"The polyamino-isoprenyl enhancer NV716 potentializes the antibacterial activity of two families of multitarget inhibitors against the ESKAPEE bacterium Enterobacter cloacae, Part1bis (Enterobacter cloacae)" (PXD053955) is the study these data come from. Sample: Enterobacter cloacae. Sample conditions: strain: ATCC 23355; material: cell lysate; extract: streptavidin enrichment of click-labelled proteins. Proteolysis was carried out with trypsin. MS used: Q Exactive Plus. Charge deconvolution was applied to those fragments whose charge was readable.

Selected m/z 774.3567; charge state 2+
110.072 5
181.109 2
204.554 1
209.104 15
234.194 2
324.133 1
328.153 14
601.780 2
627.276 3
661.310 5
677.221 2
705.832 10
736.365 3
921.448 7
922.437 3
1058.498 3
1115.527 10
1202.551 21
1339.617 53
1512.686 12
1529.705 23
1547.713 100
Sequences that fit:
1) HAHSGHGQSTQTGSR | 0.99
Precursor error: +0.2 ppm | Explained intensity: 85% | Bond coverage: 7 of 14 | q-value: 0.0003 | Protein match: Filaggrin-2 (FLG2, Q5D862) | Protein positions: 1780-1794 | Protein's organism: Homo sapiens
Annotation: 736.37 -> y7; 921.45 -> y9; 1058.50 -> y10; 1115.53 -> y11; 1202.55 -> y12; 601.78 -> y12++; 1339.62 -> y13; 705.83 -> y14++; 209.10 -> b2; 627.28 -> b6; 661.31 -> y13-H2O++; 328.15 -> b3-H2O; 181.11 -> a2; 1547.71 -> precursor; 110.07 -> immonium H